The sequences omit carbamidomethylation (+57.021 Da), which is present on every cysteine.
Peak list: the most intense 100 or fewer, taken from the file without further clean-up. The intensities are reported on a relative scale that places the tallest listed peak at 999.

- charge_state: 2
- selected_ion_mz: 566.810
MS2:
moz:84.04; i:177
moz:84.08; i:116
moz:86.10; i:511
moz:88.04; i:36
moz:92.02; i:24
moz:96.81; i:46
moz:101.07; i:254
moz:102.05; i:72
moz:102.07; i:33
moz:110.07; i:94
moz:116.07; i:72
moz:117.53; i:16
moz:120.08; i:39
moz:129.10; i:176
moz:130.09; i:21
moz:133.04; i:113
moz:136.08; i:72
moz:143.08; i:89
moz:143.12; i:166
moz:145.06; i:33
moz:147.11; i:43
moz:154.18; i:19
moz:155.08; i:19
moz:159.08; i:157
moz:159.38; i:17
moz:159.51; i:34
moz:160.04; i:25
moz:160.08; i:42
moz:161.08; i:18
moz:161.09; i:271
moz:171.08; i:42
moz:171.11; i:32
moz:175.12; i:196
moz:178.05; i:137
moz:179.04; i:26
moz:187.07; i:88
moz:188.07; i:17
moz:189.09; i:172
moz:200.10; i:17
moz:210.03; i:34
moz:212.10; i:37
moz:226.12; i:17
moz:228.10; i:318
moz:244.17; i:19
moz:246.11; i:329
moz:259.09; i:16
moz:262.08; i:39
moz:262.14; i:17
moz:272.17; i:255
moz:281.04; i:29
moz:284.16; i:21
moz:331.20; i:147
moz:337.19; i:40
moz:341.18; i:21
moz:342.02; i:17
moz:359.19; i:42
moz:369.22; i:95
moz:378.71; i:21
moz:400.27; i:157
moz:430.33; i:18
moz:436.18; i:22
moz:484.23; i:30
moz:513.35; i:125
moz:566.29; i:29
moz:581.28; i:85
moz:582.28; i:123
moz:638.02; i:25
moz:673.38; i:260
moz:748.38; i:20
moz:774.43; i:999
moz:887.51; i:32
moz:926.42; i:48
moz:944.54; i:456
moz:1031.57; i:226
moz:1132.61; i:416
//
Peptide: TSGITCIKPR
ID confidence: 99%
Other possibilities: none close
Mods: only the fixed ones | Molecular formula: C47H85N15O15S | Share of listed intensity explained: 68% | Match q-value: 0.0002 | Taxon: Homo sapiens | Observed mass: 1131.605 Da
Peak labels: 175.12 y1+, 272.17 y2+, 400.27 y3+, 513.35 y4+, 673.38 y5+, 337.19 y5++, 774.43 y6+, 887.51 y7+, 944.54 y8+, 1031.57 y9+, 189.09 b2+, 246.11 b3+, 359.19 b4+, 378.71 y6-H2O++, 171.08 b2-H2O+, 228.10 b3-H2O+, 341.18 b4-H2O+, 161.09 a2+, 331.20 a4+, 1132.61 prec+, 143.12 internal GI-CO, 145.06 internal SG, 171.11 internal GI, 262.08 internal TC, 84.08 imm(K-NH3), 86.10 imm(L/I), 133.04 imm(C(cam))

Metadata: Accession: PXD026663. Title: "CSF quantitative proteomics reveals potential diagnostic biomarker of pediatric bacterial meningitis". In terms of species, the sample is from Homo sapiens. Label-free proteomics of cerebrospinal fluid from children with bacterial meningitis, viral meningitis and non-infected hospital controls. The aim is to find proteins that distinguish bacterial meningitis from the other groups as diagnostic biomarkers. The sample: material: cerebrospinal fluid. The proteins were cleaved with trypsin. The peptides were measured on Q Exactive. The peak lists were processed by MaxQuant, which moves fragments of known charge to their 1+ m/z.